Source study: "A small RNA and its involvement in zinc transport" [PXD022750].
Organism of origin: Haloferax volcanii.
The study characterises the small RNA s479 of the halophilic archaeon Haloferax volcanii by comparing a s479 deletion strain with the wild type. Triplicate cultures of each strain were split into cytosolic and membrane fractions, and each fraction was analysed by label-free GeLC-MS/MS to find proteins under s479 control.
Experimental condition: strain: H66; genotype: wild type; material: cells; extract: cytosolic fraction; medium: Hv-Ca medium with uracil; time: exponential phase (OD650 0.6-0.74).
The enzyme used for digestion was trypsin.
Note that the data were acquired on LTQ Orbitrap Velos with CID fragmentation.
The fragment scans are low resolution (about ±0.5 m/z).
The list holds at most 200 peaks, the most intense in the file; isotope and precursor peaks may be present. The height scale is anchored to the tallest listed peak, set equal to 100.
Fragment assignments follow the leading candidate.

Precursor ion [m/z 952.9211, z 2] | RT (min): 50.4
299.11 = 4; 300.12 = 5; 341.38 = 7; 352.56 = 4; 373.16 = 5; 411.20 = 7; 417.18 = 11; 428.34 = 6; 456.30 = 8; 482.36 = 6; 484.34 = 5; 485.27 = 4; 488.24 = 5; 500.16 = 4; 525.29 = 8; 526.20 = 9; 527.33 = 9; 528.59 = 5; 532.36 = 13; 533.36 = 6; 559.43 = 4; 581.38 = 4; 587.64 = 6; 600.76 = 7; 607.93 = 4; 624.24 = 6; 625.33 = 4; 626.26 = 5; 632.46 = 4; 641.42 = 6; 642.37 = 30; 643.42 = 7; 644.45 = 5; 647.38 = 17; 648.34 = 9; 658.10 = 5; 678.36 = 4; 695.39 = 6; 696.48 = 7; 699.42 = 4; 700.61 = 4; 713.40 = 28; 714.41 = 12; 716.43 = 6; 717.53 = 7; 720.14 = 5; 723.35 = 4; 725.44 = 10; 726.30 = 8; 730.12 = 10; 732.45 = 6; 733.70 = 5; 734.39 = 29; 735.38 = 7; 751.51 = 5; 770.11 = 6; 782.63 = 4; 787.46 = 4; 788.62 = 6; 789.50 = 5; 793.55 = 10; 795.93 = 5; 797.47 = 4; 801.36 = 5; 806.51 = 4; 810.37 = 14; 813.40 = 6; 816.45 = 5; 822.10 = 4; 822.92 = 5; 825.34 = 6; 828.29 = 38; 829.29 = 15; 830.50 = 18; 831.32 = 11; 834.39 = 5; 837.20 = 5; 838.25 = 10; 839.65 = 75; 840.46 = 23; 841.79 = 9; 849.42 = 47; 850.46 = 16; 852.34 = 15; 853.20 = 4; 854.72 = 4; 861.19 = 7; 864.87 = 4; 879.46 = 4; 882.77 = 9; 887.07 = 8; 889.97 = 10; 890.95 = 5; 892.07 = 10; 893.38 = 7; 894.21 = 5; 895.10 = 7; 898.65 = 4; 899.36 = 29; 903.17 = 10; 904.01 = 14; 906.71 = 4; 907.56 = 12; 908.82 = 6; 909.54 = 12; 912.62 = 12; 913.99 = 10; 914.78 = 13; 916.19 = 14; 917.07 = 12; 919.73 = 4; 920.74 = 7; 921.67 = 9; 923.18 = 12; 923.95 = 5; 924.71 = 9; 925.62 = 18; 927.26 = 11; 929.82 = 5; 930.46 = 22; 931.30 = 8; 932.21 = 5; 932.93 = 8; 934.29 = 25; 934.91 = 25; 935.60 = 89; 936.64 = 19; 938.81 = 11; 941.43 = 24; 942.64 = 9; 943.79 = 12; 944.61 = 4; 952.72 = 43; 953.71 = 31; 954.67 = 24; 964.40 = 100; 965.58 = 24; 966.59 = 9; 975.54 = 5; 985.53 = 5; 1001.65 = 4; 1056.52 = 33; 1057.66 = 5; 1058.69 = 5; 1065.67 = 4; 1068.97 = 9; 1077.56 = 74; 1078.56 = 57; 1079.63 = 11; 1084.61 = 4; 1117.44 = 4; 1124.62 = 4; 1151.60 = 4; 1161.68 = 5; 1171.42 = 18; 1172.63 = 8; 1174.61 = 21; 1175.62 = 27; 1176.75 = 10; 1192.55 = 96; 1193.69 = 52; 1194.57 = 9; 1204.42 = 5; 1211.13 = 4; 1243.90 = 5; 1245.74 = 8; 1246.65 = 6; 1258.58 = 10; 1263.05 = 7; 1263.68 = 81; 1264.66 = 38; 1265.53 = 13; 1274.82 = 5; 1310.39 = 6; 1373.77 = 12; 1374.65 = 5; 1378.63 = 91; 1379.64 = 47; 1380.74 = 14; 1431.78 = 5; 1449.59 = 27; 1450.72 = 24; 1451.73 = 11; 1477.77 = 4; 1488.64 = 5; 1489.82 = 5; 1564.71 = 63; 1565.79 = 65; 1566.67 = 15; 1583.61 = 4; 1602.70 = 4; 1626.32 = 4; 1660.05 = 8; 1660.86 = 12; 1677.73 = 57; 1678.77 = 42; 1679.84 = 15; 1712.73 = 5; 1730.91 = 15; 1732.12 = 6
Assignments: y3 417.18, y4 532.36, y5 647.38, y6 734.39, y7 849.42, y8 964.40, y9 1077.56, y10 1192.55, y11 1263.68, y12 1378.63, y13 1449.59, y13(2+) 725.44, y14 1564.71, y15 1677.73, y15(2+) 839.65, b3 341.38, b4 456.30, b5 527.33, b6 642.37, b7 713.40, b8 828.29, b9 941.43, b10 1056.52, b11 1171.42, b12 1258.58, b14 1488.64, b16 1730.91, b7-H2O 695.39, b8-H2O 810.37, b16-H2O 1712.73, a4 428.34, y4 M+1 533.36, b6 M+1 643.42, y5 M+1 648.34, b7 M+1 714.41, y6 M+1 735.38, b8 M+1 829.29, y7 M+1 850.46, y8 M+1 965.58, b10 M+1 1057.66, y9 M+1 1078.56, y10 M+1 1193.69, y11 M+1 1264.66, y12 M+1 1379.64, y13 M+1 1450.72, b14 M+1 1489.82, y14 M+1 1565.79, y15 M+1 1678.77
Ranked matches:
* VQIDADADLDDSDDLER [0.99]
Modifications: none
Monoisotopic mass: 1903.8283 Da
Precursor mass error: -0.3 ppm
Intensity explained: 52%
Protein's organism: Haloferax volcanii
Observed mass: 1903.828 Da